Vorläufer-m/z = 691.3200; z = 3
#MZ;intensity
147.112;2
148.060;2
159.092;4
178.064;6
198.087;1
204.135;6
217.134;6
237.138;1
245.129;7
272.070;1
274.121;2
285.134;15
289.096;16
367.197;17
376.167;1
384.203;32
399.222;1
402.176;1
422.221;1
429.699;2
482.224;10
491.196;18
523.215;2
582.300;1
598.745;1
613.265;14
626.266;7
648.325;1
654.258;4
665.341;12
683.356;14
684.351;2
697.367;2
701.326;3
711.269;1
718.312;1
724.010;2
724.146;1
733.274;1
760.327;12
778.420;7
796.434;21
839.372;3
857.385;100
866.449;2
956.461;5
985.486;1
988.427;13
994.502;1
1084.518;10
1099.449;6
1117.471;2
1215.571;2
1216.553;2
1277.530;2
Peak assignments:
147.112 y1 +K
204.135 y2 +G
367.197 y3 +Y
482.224 y4 +D
613.265 y5 +M
760.327 y6 +F
857.385 y7 +P
988.427 y8 +M
285.134 b2 +FH
384.203 b3 +V
582.300 b5 +PT
683.356 b6 +T
796.434 b7 +L
956.461 b8 +C[Carbamidomethyl]
1084.518 b9 +Q
1215.571 b10 +M
839.372 y7-H2O
1099.449 y9-NH3
665.341 b6-H2O
778.420 b7-H2O
217.134 int PF-CO
245.129 int PF
274.121 int LC[Carbamidomethyl]
289.096 int C[Carbamidomethyl]Q
376.167 int MPF
399.222 int VPTT
491.196 int PFMD
654.258 int PFMDY
701.326 int PTTLC[Carbamidomethyl]Q
Best hit: FHVPTTLC[Carbamidomethyl]QMPFMDYGK - 0.99
Modified residues: carbamidomethylation on C8 | Molecular formula: C94H138N22O25S3 | Monoisotopic mass: 2070.9366 Da | Bonds covered: 14 of 16 | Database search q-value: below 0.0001 | Stretches of unproven order: F1-H2, P4-T5

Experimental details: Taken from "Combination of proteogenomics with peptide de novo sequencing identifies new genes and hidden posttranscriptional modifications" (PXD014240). Origin (species): Sordaria macrospora. Sample conditions: strain: R19027 (wild type); genotype: wild type; genome: PRJNA391581; material: mycelium; time: 7 days; medium: BMM liquid medium; method: trypsin digestion, pH 8. The protease used was trypsin.